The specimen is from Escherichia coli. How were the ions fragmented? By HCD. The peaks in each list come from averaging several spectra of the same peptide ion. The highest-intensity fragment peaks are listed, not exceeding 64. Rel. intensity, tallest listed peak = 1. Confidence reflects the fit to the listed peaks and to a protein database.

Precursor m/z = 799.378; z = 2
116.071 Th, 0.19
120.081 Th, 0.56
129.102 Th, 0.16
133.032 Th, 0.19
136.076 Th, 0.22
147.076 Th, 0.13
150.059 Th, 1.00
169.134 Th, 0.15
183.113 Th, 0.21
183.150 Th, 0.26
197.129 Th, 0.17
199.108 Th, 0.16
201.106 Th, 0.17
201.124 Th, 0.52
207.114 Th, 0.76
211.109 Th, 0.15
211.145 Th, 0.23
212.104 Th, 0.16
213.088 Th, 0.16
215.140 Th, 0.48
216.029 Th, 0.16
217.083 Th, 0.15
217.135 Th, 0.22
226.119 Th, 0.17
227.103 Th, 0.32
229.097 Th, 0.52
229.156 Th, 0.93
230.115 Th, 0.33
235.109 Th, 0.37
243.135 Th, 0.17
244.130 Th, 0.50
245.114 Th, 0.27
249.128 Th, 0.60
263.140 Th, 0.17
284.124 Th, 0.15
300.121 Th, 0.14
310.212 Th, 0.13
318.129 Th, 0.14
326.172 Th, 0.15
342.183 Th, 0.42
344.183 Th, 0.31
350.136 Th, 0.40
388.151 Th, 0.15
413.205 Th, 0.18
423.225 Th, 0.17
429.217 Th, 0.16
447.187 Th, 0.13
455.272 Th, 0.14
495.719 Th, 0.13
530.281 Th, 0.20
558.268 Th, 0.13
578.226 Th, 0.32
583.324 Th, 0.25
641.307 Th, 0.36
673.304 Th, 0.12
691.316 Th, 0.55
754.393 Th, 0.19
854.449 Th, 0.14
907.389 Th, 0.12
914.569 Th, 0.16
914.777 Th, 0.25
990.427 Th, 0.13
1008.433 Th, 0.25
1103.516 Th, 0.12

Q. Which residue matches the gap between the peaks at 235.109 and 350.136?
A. A gap of 115.027 fits aspartate (D), residue mass 115.027.

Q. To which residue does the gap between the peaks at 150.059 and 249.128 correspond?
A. The interval measures 99.069 and matches valine (V), residue mass 99.068.

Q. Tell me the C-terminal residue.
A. The residue is methionine (M).

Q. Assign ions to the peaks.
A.
150.059	y1+
207.114	a2+
249.128	y2+
120.081	imm(F)
691.316	b6+
342.183	int. PMI
350.136	b3+
235.109	b2+
578.226	b5+
344.183	int. ETL
1008.433	b9+
429.217	int. PMIS
326.172	int. ETL-H2O
300.121	int. SET-H2O
318.129	int. SET
447.187	b4+
558.268	int. PMISE
990.427	b9-H2O+
907.389	b8+
1103.516	b10-H2O+
673.304	b6-H2O+

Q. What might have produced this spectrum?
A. SFDPMISETLVEVM [99%]

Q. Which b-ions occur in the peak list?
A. b2, b3, b4, b5, b6, b8 and b9.

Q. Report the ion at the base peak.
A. Ion: y1+. m/z: 150.059. Corresponds to the last residue (M), charge 1+.